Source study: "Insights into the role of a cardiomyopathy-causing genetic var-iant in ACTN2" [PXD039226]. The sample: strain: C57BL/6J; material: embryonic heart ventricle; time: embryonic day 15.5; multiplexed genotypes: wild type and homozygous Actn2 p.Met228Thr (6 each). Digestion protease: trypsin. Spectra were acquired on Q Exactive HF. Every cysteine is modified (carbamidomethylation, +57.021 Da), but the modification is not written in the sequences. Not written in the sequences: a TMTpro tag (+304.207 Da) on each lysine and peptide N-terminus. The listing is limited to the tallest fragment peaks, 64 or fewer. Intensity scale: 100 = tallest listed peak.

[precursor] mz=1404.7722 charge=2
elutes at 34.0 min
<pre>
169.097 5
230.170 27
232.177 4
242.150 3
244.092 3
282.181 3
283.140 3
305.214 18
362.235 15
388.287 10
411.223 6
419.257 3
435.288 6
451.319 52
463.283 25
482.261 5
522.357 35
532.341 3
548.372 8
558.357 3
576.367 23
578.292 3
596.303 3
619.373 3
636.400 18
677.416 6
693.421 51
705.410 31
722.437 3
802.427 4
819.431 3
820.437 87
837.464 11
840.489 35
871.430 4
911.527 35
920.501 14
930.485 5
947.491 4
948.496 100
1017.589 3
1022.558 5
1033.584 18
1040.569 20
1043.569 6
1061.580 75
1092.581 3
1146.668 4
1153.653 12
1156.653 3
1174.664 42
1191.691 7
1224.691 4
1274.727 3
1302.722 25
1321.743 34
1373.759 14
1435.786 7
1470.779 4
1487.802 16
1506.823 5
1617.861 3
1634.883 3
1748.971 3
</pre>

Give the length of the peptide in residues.
It contains 21 residues.

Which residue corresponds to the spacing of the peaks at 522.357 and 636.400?
Measured gap 114.043 versus residue mass 114.043: a match to asparagine (N).

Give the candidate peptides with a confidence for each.
GTLEDQIIQANPALEAFGNAK, 99%

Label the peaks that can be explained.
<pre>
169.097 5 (int(PA))
230.170 27 (none)
232.177 4 (none)
242.150 3 (int(QI))
244.092 3 (int(DQ))
282.181 3 (int(PAL))
283.140 3 (int(ANP))
305.214 18 (cleaved tag)
362.235 15 (b1)
388.287 10 (none)
411.223 6 (int(PALE))
419.257 3 (none)
435.288 6 (a2)
451.319 52 (y1)
463.283 25 (b2)
482.261 5 (int(PALEA))
522.357 35 (y2)
532.341 3 (none)
548.372 8 (a3)
558.357 3 (b3-H2O)
576.367 23 (b3)
578.292 3 (none)
596.303 3 (none)
619.373 3 (y3-NH3)
636.400 18 (y3)
677.416 6 (a4)
693.421 51 (y4)
705.410 31 (b4)
722.437 3 (none)
802.427 4 (b5-H2O)
819.431 3 (none)
820.437 87 (b5)
837.464 11 (none)
840.489 35 (y5)
871.430 4 (none)
911.527 35 (y6)
920.501 14 (a6)
930.485 5 (b6-H2O)
947.491 4 (none)
948.496 100 (b6)
1017.589 3 (none)
1022.558 5 (y7-H2O)
1033.584 18 (a7)
1040.569 20 (y7)
1043.569 6 (b7-H2O)
1061.580 75 (b7)
1092.581 3 (none)
1146.668 4 (a8)
1153.653 12 (y8)
1156.653 3 (b8-H2O)
1174.664 42 (b8)
1191.691 7 (none)
1224.691 4 (y9)
1274.727 3 (a9)
1302.722 25 (b9)
1321.743 34 (y10)
1373.759 14 (b10)
1435.786 7 (y11)
1470.779 4 (b11-NH3)
1487.802 16 (b11)
1506.823 5 (y12)
1617.861 3 (y13-NH3)
1634.883 3 (y13)
1748.971 3 (none)
</pre>

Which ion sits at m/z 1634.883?
m/z 1634.883 corresponds to y13, i.e. the last 13 residues (QANPALEAFGNAK), charge 1+.

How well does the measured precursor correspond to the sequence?
The computed m/z is 1404.7730; the error is therefore -0.6 ppm.

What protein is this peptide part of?
Myosin-6 (Myh6, Q02566), residues 215 to 235 (not unique: other genes encoding it, 1).